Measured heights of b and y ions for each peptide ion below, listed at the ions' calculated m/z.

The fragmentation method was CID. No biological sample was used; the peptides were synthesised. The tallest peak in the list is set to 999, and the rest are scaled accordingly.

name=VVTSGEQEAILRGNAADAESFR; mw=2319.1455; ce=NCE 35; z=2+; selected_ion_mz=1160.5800
322.187	1 [y2];
387.224	4 [b4];
409.219	116 [y3];
538.262	11 [y4];
573.288	27 [b6];
597.286	11 [y11²⁺];
609.299	706 [y5];
642.351	5 [b12²⁺];
670.862	2 [b13²⁺];
701.346	11 [b7];
710.371	2 [y13²⁺];
724.326	60 [y6];
745.889	177 [y14²⁺];
763.402	18 [b15²⁺];
795.363	37 [y7];
810.410	20 [y15²⁺];
830.389	12 [b8];
856.434	17 [b17²⁺];
866.400	60 [y8];
874.440	278 [y16²⁺];
901.426	33 [b9];
938.961	18 [y17²⁺];
956.474	21 [b19²⁺];
967.472	47 [y18²⁺];
980.443	20 [y9];
1010.988	45 [y19²⁺];
1014.510	53 [b10];
1037.465	215 [y10];
1061.512	32 [y20²⁺];
1073.524	8 [b21²⁺];
1127.594	127 [b11];
1193.566	14 [y11];
1283.695	112 [b12];
1306.650	13 [y12];
1340.717	15 [b13];
1419.734	6 [y13];
1454.760	45 [b14];
1490.771	26 [y14];
1525.797	37 [b15];
1596.834	60 [b16];
1619.814	6 [y15];
1711.861	999 [b17];
1747.872	2 [y16];
1782.898	13 [b18];
1876.915	2 [y17];
1911.941	123 [b19];
1933.936	5 [y18];
1998.973	8 [b20]

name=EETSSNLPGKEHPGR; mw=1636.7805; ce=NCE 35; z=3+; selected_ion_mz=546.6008
165.100	3 [y3²⁺];
175.119	21 [y1];
232.140	3 [y2];
233.630	38 [y4²⁺];
259.092	68 [b2];
298.151	7 [y5²⁺];
329.193	152 [y3];
360.140	7 [b3];
362.198	5 [y6²⁺];
390.709	48 [y7²⁺];
439.236	978 [y8²⁺];
447.172	22 [b4];
466.252	67 [y4];
495.778	179 [y9²⁺];
522.254	9 [b10²⁺];
552.799	117 [y10²⁺];
595.295	34 [y5];
596.315	354 [y11²⁺];
639.831	351 [y12²⁺];
648.247	2 [b6];
655.305	47 [b12²⁺];
690.355	999 [y13²⁺];
723.390	2 [y6];
754.876	46 [y14²⁺];
761.331	182 [b7];
877.464	18 [y8];
915.405	4 [b9];
990.548	5 [y9];
1172.543	4 [b11];
1309.602	2 [b12]

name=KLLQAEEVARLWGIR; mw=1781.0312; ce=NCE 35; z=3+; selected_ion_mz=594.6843
173.116	1 [y3²⁺];
175.119	11 [y1];
178.139	1 [b3²⁺];
242.168	19 [b4²⁺];
242.186	19 [b2];
266.156	3 [y4²⁺];
288.203	18 [y2];
342.208	3 [b6²⁺];
345.224	15 [y3];
355.270	18 [b3];
400.748	9 [y6²⁺];
436.267	7 [y7²⁺];
456.263	7 [b8²⁺];
483.329	16 [b4];
485.801	96 [y8²⁺];
531.304	34 [y4];
550.322	101 [y9²⁺];
554.366	25 [b5];
569.833	37 [b10²⁺];
614.844	67 [y10²⁺];
626.375	18 [b11²⁺];
644.388	24 [y5];
650.362	187 [y11²⁺];
683.409	27 [b6];
714.391	246 [y12²⁺];
719.414	15 [b12²⁺];
747.925	29 [b13²⁺];
770.933	999 [y13²⁺];
800.489	5 [y6];
804.467	40 [b14²⁺];
812.451	22 [b7];
827.475	784 [y14²⁺];
871.526	4 [y7];
911.520	5 [b8];
970.594	1 [y8];
982.557	3 [b9];
1099.637	1 [y9];
1138.658	1 [b10];
1251.742	1 [b11];
1299.717	1 [y11]

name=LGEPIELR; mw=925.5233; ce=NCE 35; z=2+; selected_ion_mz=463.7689
171.113	290 [b2];
175.119	53 [y1];
288.203	179 [y2];
300.155	543 [b3];
314.195	322 [y5²⁺];
378.716	130 [y6²⁺];
397.208	19 [b4];
407.227	6 [y7²⁺];
417.246	140 [y3];
510.292	35 [b5];
530.330	66 [y4];
627.382	999 [y5];
639.335	53 [b6];
752.419	23 [b7];
756.425	109 [y6];
813.446	160 [y7]

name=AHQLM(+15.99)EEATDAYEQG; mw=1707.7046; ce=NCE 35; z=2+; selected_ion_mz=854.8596
333.140	95 [y3];
337.162	20 [b3];
428.187	6 [b7²⁺];
450.246	31 [b4];
496.204	171 [y4];
514.229	7 [b9²⁺];
567.241	108 [y5];
571.743	33 [b10²⁺];
597.281	91 [b5];
607.261	163 [b11²⁺];
682.268	129 [y6];
688.793	238 [b12²⁺];
726.324	120 [b6];
753.314	432 [b13²⁺];
783.316	194 [y7];
817.344	999 [b14²⁺];
819.341	88 [y14²⁺];
926.404	363 [b8];
983.395	62 [y9];
1027.451	293 [b9];
1112.438	62 [y10];
1142.478	368 [b10];
1213.515	744 [b11];
1259.473	36 [y11];
1372.557	2 [y12];
1376.579	650 [b12];
1500.616	6 [y13];
1505.621	445 [b13]

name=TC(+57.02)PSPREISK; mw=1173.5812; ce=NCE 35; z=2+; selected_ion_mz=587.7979
234.145	63 [y2];
262.086	205 [b2];
347.229	28 [y3];
350.166	1 [b6²⁺];
359.138	5 [b3];
365.216	6 [y6²⁺];
408.732	5 [y7²⁺];
414.687	3 [b7²⁺];
446.170	11 [b4];
457.259	456 [y8²⁺];
471.229	5 [b8²⁺];
476.271	5 [y4];
514.745	5 [b9²⁺];
537.274	99 [y9²⁺];
543.223	7 [b5];
632.373	6 [y5];
699.324	11 [b6];
729.425	86 [y6];
816.457	36 [y7];
828.367	35 [b7];
913.510	999 [y8];
941.451	55 [b8];
1028.483	44 [b9]

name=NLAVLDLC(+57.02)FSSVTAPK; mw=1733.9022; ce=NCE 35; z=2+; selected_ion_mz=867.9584
244.166	43 [y2];
299.171	158 [b3];
315.203	69 [y3];
398.240	150 [b4];
416.250	132 [y4];
511.324	95 [b5];
515.319	57 [y5];
555.287	3 [y10²⁺];
602.351	288 [y6];
612.800	3 [y11²⁺];
626.351	137 [b6];
669.342	19 [y12²⁺];
689.383	324 [y7];
718.876	65 [y13²⁺];
739.435	235 [b7];
754.395	178 [y14²⁺];
810.937	15 [y15²⁺];
836.451	999 [y8];
899.466	349 [b8];
996.482	819 [y9];
1046.534	201 [b9];
1109.566	281 [y10];
1133.566	166 [b10];
1220.598	35 [b11];
1224.593	534 [y11];
1319.666	111 [b12];
1337.677	672 [y12];
1420.714	183 [b13];
1436.745	169 [y13];
1491.751	402 [b14];
1507.782	74 [y14];
1588.804	4 [b15]

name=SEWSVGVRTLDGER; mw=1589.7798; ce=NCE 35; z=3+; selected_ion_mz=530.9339
152.584	1 [y2²⁺];
175.119	9 [y1];
181.095	3 [y3²⁺];
217.082	96 [b2];
295.151	4 [y5²⁺];
304.162	5 [y2];
361.183	21 [y3];
403.161	38 [b3];
423.725	67 [y7²⁺];
451.230	18 [b8²⁺];
473.259	50 [y8²⁺];
476.210	66 [y4];
490.193	26 [b4];
501.754	326 [b9²⁺];
501.770	326 [y9²⁺];
551.304	91 [y10²⁺];
558.296	35 [b10²⁺];
589.262	34 [b5];
589.294	34 [y5];
594.820	145 [y11²⁺];
615.809	12 [b11²⁺];
644.320	8 [b12²⁺];
646.283	32 [b6];
687.860	999 [y12²⁺];
690.342	39 [y6];
708.841	28 [b13²⁺];
745.352	29 [b7];
752.381	6 [y13²⁺];
846.443	4 [y7];
901.453	2 [b8];
945.511	1 [y8];
1002.500	3 [b9];
1002.533	3 [y9];
1115.584	1 [b10]

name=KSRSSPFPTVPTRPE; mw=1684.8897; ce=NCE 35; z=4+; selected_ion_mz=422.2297
148.060	6 [y1];
153.761	1 [b4³⁺];
186.621	1 [b3²⁺];
201.111	2 [y3²⁺];
216.134	1 [b2];
230.137	1 [b4²⁺];
245.113	6 [y2];
264.145	1 [b7³⁺];
296.496	1 [b8³⁺];
300.161	935 [y5²⁺];
322.180	1 [b6²⁺];
330.179	47 [b9³⁺];
349.695	21 [y6²⁺];
363.201	103 [b10³⁺];
372.235	1 [b3];
395.714	12 [b7²⁺];
400.219	5 [y7²⁺];
401.214	7 [y3];
429.235	1 [b12³⁺];
444.240	5 [b8²⁺];
448.745	1 [y8²⁺];
481.269	10 [b13³⁺];
490.928	1 [y13³⁺];
494.764	356 [b9²⁺];
502.262	18 [y4];
513.619	19 [b14³⁺];
522.280	21 [y9²⁺];
544.298	999 [b10²⁺];
570.806	1 [y10²⁺];
599.315	455 [y5];
614.322	1 [y11²⁺];
643.349	1 [b12²⁺];
643.352	1 [b6];
698.383	3 [y6];
790.421	1 [b7];
799.431	1 [y7];
988.521	1 [b9]

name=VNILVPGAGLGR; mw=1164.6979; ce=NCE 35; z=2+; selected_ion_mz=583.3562
175.119	1 [y1];
214.119	72 [b2];
232.140	7 [y2];
314.182	3 [y7²⁺];
327.203	111 [b3];
345.224	5 [y3];
363.716	3 [y8²⁺];
402.246	25 [y4];
420.259	1 [y9²⁺];
440.287	184 [b4];
473.283	6 [y5];
476.801	33 [y10²⁺];
530.305	13 [y6];
533.822	9 [y11²⁺];
539.355	621 [b5];
627.357	999 [y7];
636.408	9 [b6];
693.429	5 [b7];
726.426	261 [y8];
764.466	20 [b8];
821.488	4 [b9];
839.510	213 [y9];
934.572	11 [b10];
952.594	69 [y10];
991.594	4 [b11];
1066.637	1 [y11]

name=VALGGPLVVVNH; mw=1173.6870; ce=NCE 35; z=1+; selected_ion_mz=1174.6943
341.218	6 [b4];
369.188	39 [y3];
398.240	16 [b5];
468.257	247 [y4];
495.293	170 [b6];
567.325	149 [y5];
608.377	382 [b7];
680.409	28 [y6];
707.445	912 [b8];
777.462	233 [y7];
806.513	999 [b9];
834.483	243 [y8];
891.505	458 [y9];
905.582	555 [b10];
1004.589	506 [y10];
1019.625	461 [b11];
1075.626	62 [y11]